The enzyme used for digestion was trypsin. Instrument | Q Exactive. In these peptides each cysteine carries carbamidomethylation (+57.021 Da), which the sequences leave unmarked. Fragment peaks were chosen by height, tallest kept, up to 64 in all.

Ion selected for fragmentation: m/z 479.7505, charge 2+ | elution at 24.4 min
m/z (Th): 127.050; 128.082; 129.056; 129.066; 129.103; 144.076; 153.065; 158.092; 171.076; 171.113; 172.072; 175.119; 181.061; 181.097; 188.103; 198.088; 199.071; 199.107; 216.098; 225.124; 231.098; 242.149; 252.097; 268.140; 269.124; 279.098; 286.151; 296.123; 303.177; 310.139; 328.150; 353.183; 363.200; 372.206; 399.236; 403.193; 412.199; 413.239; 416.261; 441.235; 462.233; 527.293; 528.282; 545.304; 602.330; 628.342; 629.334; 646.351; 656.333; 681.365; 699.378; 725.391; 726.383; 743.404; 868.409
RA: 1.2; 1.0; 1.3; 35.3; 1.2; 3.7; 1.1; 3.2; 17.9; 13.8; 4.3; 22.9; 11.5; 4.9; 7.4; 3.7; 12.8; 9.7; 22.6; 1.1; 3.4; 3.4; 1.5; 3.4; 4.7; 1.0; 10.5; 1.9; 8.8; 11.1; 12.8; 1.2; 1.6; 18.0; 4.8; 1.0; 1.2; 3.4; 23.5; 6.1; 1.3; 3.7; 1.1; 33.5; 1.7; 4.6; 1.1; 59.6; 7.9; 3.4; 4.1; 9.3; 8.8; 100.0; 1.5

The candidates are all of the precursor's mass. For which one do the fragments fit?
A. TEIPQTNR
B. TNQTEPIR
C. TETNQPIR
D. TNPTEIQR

Best fit: D

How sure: 99%
Peak labels: 175.12 is y1, 303.18 is y2, 416.26 is y3, 545.30 is y4, 646.35 is y5, 743.40 is y6, 372.21 is y6 2+, 216.10 is b2, 158.09 is y1-NH3, 286.15 is y2-NH3, 399.24 is y3-NH3, 527.29 is y4-H2O, 528.28 is y4-NH3, 628.34 is y5-H2O, 725.39 is y6-H2O, 726.38 is y6-NH3, 363.20 is y6-H2O 2+, 198.09 is b2-H2O, 199.07 is b2-NH3, 296.12 is b3-NH3, 188.10 is a2, 171.11 is internal PT-CO, 181.10 is internal PT-H2O, 199.11 is internal PT, 231.10 is internal TE, 242.15 is internal IQ, 310.14 is internal PTE-H2O, 328.15 is internal PTE, 441.24 is internal PTEI